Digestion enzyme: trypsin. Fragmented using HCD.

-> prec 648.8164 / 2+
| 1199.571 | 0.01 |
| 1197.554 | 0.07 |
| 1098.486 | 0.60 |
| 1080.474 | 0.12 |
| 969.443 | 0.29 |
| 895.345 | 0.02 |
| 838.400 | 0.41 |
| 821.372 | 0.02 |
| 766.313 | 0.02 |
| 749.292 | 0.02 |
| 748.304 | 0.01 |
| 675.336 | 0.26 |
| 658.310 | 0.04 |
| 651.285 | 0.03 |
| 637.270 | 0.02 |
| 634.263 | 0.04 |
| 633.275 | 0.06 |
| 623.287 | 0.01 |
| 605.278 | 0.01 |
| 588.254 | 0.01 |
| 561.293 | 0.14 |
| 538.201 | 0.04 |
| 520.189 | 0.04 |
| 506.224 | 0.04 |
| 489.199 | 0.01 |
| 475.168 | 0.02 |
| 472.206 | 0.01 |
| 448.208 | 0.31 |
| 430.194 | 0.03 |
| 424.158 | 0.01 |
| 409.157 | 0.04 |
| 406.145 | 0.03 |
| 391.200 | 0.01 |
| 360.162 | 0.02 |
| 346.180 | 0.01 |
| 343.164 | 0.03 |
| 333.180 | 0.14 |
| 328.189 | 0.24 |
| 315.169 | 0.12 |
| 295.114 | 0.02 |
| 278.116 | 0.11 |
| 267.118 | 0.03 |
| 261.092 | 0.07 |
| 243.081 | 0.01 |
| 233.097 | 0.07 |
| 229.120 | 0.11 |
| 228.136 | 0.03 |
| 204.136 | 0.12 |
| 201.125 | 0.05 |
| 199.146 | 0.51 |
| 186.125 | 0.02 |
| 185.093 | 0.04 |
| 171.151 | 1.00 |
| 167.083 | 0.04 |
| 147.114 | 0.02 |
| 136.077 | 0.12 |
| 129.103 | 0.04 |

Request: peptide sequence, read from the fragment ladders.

The precursor m/z of 648.8164 at charge 2+ translates to a neutral mass of 1295.618 Da.

y ladder (C-terminus first), start = water + proton (19.018):
y1 147.114: +128.096 = K
y2 204.136: +57.022 = G
y3 333.180: +129.044 = E
y4 448.208: +115.028 = D
y5 561.293: +113.085 = L/I
y6 675.336: +114.043 = N
y7 838.400: +163.064 = Y
y8 969.443: +131.043 = M
y9 1098.486: +129.043 = E
y10 1197.554: +99.068 = V
From the final y ion to the whole peptide (MH+): 99.07 = V

b ions, from the N-terminus, starting at a proton (1.007):
b2 199.146: +198.139 = a gap consistent with V + V
b3 328.189: +129.043 = E

The peptide that matches is VVEMYNIDEGK, with a calculated mass of 1295.607 Da. Note that the steps do not separate L from I.

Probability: 0.99
Labelled peaks: [(147.114, "y1"), (204.136, "y2"), (333.180, "y3"), (448.208, "y4"), (561.293, "y5"), (675.336, "y6"), (838.400, "y7"), (969.443, "y8"), (1098.486, "y9"), (1197.554, "y10"), (199.146, "b2"), (328.189, "b3"), (129.103, "y1-18"), (186.125, "y2-18"), (315.169, "y3-18"), (430.194, "y4-18"), (658.310, "y6-17"), (821.372, "y7-17"), (1080.474, "y9-18"), (171.151, "a2"), (201.125, "internal-VE-28"), (228.136, "internal-NI"), (229.120, "internal-VE"), (233.097, "internal-EM-28"), (243.081, "internal-EM-18"), (261.092, "internal-EM"), (267.118, "internal-MY-28"), (278.116, "internal-YN"), (295.114, "internal-MY"), (343.164, "internal-NID"), (360.162, "internal-VEM"), (391.200, "internal-YNI"), (406.145, "internal-EMY-18"), (409.157, "internal-MYN"), (424.158, "internal-EMY"), (472.206, "internal-NIDE"), (538.201, "internal-EMYN"), (136.077, "imm(Y)")]